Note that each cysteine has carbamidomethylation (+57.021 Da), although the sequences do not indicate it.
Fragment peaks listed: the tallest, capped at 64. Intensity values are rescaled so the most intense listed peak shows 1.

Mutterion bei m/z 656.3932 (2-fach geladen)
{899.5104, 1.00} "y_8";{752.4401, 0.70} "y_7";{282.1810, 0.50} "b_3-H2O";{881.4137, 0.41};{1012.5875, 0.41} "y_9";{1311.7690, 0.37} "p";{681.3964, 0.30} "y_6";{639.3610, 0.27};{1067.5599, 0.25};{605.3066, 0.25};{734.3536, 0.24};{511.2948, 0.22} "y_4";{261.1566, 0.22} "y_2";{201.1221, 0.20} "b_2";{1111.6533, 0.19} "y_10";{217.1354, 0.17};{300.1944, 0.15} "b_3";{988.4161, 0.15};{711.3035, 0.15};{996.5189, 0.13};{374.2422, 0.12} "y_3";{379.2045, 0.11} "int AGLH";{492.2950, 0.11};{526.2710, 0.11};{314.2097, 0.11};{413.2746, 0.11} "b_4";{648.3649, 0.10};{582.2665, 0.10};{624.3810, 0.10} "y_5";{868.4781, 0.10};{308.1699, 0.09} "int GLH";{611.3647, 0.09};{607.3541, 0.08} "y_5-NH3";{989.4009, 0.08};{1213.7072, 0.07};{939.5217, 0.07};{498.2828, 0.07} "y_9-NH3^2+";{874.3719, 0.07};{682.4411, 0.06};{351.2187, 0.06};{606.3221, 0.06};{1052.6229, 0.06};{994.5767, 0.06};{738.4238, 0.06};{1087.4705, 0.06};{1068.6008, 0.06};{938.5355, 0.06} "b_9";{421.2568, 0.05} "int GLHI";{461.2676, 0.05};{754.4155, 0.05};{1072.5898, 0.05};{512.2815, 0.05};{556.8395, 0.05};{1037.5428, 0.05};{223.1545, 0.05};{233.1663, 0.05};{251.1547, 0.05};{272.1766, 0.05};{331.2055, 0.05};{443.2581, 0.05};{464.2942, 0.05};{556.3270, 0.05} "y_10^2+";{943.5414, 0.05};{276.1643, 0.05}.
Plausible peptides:
1. VTVLFAGLHINK (99%)
Calculated mass: 1310.7711 Da; Precursor neutral mass: 1310.772 Da; Order not shown by the fragments: V1-T2, N11-K12

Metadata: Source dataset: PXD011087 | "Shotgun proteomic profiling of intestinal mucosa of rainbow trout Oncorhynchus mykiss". Sample: Oncorhynchus mykiss. Sample details: material: posterior intestinal mucosa; treatment: mock exposure (sterile tryptic soya broth); time: 3 days post exposure; extract: FASP tryptic digest. Digestion: trypsin. Acquisition instrument: TripleTOF 5600.